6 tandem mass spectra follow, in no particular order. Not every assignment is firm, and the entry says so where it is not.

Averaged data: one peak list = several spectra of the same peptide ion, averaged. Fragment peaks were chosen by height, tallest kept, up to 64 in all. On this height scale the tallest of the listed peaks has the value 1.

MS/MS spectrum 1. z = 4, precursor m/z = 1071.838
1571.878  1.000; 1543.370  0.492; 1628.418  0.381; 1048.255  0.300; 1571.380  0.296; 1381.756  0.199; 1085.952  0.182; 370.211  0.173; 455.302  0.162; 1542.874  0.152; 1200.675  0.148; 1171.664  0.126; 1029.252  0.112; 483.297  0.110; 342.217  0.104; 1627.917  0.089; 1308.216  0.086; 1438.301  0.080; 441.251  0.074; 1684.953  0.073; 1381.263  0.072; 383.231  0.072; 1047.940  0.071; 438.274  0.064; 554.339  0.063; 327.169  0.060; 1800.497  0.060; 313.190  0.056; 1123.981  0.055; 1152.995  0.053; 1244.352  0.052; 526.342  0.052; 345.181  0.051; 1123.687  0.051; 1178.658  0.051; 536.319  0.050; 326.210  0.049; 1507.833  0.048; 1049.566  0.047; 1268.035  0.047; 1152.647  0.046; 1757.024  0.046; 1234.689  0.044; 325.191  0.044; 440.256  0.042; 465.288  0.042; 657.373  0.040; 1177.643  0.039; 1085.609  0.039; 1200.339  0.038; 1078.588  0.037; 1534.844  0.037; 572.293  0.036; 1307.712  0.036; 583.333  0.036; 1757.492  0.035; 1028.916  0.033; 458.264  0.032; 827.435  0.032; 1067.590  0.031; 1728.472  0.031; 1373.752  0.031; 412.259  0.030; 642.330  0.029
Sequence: ALGAGIAMSGSLLGPLLFFILFN[+0.9840]LVRLATRYYGVAYGYSK 90%
Monoisotopic mass: 4283.3221 Da
Cleavages seen: 15 of 39
Protein: PTS system mannose-specific EIID component (manZ, P69805)
What each peak is:
313.19	b4
342.22	a5
345.18	int SGSL
370.21	b5
455.30	a6
465.29	b6-H2O
483.30	b6
526.34	a7
536.32	b7-H2O
554.34	b7
1029.25	y26+++
1048.26	y27+++
1067.59	precursor-NH3++++
1085.95	y28+++
1152.65	y30+++
1153.00	y30+++ isotope
1171.66	y31+++
1200.68	y32+++
1234.69	y21++
1244.35	y33+++
1268.04	y34+++
1308.22	y22++
1381.76	y23++
1438.30	y24++
1534.84	y26-NH3++
1543.37	y26++
1571.88	y27++
1628.42	y28++
1684.95	y29++
1728.47	y30++
1757.02	y31++
1800.50	y32++

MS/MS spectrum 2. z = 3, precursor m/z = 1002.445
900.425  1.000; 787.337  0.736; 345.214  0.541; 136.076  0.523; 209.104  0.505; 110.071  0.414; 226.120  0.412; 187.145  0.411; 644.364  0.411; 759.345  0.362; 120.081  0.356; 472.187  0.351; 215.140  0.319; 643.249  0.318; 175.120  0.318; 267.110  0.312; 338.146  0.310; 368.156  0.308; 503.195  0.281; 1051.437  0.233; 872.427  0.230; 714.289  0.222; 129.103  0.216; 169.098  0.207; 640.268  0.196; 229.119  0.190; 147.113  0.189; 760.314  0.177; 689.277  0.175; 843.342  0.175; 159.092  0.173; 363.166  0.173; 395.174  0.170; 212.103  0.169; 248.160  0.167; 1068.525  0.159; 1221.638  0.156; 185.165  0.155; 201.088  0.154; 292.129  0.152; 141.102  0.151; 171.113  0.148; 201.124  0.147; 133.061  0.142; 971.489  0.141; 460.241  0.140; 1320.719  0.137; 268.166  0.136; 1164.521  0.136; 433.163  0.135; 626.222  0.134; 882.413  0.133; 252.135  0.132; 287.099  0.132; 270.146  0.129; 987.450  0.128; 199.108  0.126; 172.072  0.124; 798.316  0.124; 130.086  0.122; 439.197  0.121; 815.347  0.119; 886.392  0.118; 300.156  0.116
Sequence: AHEGSTGFIPAGMDGNAEVIGAYAWAHEM[+15.9949] 85%
Monoisotopic mass: 3004.3120 Da
Cleavages seen: 13 of 28
Protein: Phosphopentomutase (deoB, P0A6K6)
What each peak is:
110.07	immonium H
120.08	immonium F
136.08	immonium Y
159.09	immonium W
209.10	b2
226.12	int PAG
287.10	int DGN
292.13	b6++
300.16	int AEV
338.15	b3
363.17	int GAYA
368.16	y3-CH4SO
395.17	b4
439.20	y4-CH4SO
472.19	int PAGMD
503.20	y4
640.27	b7
689.28	y5
759.35	a8
760.31	y6
787.34	b8
872.43	a9
882.41	b9-H2O
900.43	b9
987.45	y9-CH4SO
1051.44	y9
1068.53	b11
1164.52	y10

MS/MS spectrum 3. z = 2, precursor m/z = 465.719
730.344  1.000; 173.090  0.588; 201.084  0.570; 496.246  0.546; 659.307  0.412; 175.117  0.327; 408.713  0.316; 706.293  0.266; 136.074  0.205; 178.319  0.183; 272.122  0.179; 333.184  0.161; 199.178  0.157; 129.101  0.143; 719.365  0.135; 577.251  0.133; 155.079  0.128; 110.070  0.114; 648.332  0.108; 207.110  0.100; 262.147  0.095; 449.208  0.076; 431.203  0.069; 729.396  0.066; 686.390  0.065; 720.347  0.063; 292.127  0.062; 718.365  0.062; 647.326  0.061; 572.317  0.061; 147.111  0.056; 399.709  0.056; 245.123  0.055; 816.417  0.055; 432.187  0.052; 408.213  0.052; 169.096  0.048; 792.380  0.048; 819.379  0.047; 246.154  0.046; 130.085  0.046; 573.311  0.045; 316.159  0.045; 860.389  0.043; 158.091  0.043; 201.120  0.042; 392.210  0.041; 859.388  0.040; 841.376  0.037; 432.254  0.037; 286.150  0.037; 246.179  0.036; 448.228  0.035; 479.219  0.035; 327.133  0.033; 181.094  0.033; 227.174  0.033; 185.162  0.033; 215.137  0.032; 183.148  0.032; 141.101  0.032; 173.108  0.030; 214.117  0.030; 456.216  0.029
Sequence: AEAYYASR 99%
Monoisotopic mass: 929.4243 Da
Cleavages seen: 7 of 7
Protein: Glycine--tRNA ligase alpha subunit (glyQ, P00960)
What each peak is:
136.07	immonium Y
158.09	y1-NH3
173.09	a2
175.12	y1
201.08	b2
245.12	y2-NH3
262.15	y2
272.12	b3
316.16	y3-NH3
327.13	int YY
333.18	y3
479.22	y4-NH3
496.25	y4
659.31	y5
730.34	y6
841.38	y7-H2O
859.39	y7
860.39	y7 isotope

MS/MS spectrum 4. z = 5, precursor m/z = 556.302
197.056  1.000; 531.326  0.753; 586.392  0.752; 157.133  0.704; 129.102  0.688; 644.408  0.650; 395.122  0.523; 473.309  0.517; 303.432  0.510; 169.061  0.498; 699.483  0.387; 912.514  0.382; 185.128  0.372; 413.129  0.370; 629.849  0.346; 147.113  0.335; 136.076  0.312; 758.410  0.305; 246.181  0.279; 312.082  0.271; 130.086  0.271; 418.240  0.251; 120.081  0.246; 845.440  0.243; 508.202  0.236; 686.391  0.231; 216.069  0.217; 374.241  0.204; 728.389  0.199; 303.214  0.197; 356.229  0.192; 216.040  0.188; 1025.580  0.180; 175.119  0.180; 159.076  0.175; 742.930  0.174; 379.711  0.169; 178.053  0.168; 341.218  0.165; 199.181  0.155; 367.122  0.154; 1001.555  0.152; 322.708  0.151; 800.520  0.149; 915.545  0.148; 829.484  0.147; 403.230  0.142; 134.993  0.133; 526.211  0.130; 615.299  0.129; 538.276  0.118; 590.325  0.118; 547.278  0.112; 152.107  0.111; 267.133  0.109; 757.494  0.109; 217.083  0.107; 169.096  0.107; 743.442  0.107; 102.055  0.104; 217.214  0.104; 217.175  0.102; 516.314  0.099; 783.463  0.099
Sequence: ALFATGN[+0.9840]FEDVRVLRDGDTLLVQVK 90%
Monoisotopic mass: 2776.4759 Da
Cleavages seen: 10 of 24
Protein: Outer membrane protein assembly factor BamA (bamA, P0A940)
What each peak is:
102.06	immonium E
120.08	immonium F
129.10	y1-H2O
130.09	y1-NH3
147.11	y1
157.13	a2
185.13	b2
246.18	y2
341.22	int LVQ
356.23	y3-H2O
374.24	y3
403.23	b4
473.31	y4
586.39	y5
699.48	y6
800.52	y7
915.55	y8

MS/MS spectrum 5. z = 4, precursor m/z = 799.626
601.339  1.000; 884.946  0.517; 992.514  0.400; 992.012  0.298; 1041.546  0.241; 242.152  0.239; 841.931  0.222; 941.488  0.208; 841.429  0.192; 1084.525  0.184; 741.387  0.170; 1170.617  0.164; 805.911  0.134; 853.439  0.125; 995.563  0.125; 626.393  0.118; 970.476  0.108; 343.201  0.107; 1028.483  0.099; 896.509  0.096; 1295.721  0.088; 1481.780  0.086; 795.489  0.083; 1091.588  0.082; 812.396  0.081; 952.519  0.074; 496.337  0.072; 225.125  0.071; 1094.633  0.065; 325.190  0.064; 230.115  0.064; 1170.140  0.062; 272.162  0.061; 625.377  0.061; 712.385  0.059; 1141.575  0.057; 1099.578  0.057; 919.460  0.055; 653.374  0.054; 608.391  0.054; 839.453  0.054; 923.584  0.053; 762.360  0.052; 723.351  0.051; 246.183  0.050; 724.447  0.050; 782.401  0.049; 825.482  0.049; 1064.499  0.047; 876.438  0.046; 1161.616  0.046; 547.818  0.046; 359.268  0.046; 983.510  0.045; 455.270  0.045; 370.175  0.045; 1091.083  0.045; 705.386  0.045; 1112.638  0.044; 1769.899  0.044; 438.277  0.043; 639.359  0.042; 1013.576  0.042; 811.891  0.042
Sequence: AAKNPGSDASEPMSFEDYKAFVAEYTLEK 90%
Monoisotopic mass: 3194.4754 Da
Cleavages seen: 8 of 28
Protein: Periplasmic nitrate reductase (napA, P33937)
What each peak is:
723.35	y18+++
782.40	y6
812.40	b9
853.44	y7
952.52	y8
970.48	y16++
1028.48	b11
1084.53	y18++
1099.58	y9
1170.62	y10

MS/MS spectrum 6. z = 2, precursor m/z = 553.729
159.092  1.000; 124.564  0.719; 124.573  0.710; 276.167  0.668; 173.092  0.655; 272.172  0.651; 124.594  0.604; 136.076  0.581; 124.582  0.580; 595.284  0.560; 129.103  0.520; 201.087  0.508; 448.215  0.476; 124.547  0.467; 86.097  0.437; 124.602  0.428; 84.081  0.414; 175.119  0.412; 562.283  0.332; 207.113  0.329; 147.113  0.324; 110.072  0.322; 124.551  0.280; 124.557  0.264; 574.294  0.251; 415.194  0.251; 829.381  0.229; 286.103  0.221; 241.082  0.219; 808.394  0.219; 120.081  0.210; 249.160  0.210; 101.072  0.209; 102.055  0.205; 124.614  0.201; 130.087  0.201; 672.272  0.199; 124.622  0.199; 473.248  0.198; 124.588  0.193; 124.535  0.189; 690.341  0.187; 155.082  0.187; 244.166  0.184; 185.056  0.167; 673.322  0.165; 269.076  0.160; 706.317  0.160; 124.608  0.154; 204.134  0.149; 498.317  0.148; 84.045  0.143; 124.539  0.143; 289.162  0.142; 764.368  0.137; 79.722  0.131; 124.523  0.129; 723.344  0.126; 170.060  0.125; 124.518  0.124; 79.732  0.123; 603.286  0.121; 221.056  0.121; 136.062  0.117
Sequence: AESFTT[+79.9663]TNR 50%; AESFTTT[+79.9663]NR 20%; AESFT[+79.9663]TTNR 20%
Localization is not certain.
Protein: Macrodomain Ori protein (maoP, P0ADN2)
What each peak is (best match):
84.05	immonium E-H2O
102.06	immonium E
120.08	immonium F
173.09	a2
175.12	y1
201.09	b2
289.16	y2
473.25	y4-H3PO4
574.29	y5-H3PO4
672.27	y5
808.39	y7-H3PO4

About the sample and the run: The biological material was derived from Escherichia coli. Spectra were acquired by HCD fragmentation.